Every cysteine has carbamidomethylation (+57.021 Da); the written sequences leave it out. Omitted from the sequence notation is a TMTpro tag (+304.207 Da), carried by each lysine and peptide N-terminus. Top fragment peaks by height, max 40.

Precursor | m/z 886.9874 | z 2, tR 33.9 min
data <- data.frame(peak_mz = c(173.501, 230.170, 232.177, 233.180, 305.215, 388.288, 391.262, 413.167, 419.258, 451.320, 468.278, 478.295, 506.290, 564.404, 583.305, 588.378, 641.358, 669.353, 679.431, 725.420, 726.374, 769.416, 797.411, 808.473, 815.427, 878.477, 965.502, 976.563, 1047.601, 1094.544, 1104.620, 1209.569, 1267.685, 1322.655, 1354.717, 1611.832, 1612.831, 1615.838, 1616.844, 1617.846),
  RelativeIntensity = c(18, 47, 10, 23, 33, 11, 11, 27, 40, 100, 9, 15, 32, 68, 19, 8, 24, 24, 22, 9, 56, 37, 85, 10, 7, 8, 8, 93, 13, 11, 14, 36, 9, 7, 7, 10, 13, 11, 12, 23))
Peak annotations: 451.320 [y1], 564.404 [y2], 679.431 [y3], 808.473 [y4], 976.563 [y6], 1047.601 [y7], 1104.620 [y8], 1267.685 [y9], 1354.717 [y10], 419.258 [b1], 506.290 [b2], 669.353 [b3], 726.374 [b4], 797.411 [b5], 965.502 [b7], 1094.544 [b8], 1209.569 [b9], 1322.655 [b10], 391.262 [a1], 478.295 [a2], 641.358 [a3], 769.416 [a5], 878.477 [prec-17^2], 413.167 [PAED internal], 305.215 [intact tag]
Possible peptides: {"NSYGAPAEDIK": 0.99}
Modified residues: only the fixed ones
Theoretical neutral mass: 1771.9602 Da
Backbone bonds with an ion: 9 of 10
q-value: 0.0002
Precursor neutral mass: 1771.960 Da

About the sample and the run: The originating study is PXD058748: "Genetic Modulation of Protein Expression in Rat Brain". Taxon: Rattus norvegicus. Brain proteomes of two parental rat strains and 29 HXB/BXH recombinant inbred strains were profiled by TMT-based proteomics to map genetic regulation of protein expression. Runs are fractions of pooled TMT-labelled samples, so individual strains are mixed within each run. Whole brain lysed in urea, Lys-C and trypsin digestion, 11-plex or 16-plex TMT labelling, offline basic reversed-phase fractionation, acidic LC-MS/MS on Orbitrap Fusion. Recorded for this sample: material: whole brain. Protease used: trypsin. Instrument used: Orbitrap Fusion. Fragmentation used: HCD.